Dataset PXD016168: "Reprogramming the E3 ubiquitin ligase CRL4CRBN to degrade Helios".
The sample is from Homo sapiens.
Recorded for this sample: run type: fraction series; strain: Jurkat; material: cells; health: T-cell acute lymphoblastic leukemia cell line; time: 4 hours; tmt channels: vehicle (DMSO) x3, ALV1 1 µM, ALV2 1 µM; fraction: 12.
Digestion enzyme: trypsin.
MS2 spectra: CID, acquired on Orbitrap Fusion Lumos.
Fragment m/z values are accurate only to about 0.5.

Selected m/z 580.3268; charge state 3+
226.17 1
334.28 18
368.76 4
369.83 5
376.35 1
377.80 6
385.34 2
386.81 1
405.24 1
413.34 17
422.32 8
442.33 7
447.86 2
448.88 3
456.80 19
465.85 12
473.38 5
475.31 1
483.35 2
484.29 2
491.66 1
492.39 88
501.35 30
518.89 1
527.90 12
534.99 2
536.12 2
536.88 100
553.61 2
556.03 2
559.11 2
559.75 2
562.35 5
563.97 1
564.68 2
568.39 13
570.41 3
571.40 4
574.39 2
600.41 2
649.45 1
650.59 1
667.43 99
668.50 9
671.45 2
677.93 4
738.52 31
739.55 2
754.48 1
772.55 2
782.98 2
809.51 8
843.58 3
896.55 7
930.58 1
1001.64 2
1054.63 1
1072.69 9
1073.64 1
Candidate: [TMT6plex]-TAAPTTASAAPQGPLR (0.99)
Modifications: a TMT 6/10/11-plex tag on the N-terminus
Intensity explained: 84%
Bond coverage: 9 of 15
Protein: E1A-binding protein p400 (EP400, Q96L91)
Protein positions: 1488-1503
Residues whose order the peaks leave open: T1-A3, P4-T5, P11-Q12, P14-R16
Labelled peaks: 334.28 (y6^2), 369.83 (y7^2), 385.34 (y3), 422.32 (b7^2), 442.33 (y4), 448.88 (y9^2), 456.80 (b8-H2O^2), 465.85 (b8^2), 473.38 (b3), 492.39 (b9-H2O^2), 501.35 (b9^2), 527.90 (b10-H2O^2), 536.88 (b10^2), 667.43 (y6), 668.50 (y6 isotope), 671.45 (b5), 677.93 (b13^2), 738.52 (y7), 739.55 (y7 isotope), 772.55 (b6), 809.51 (y8), 843.58 (b7), 896.55 (y9), 930.58 (b8), 1001.64 (b9), 1072.69 (b10), 1073.64 (b10 isotope)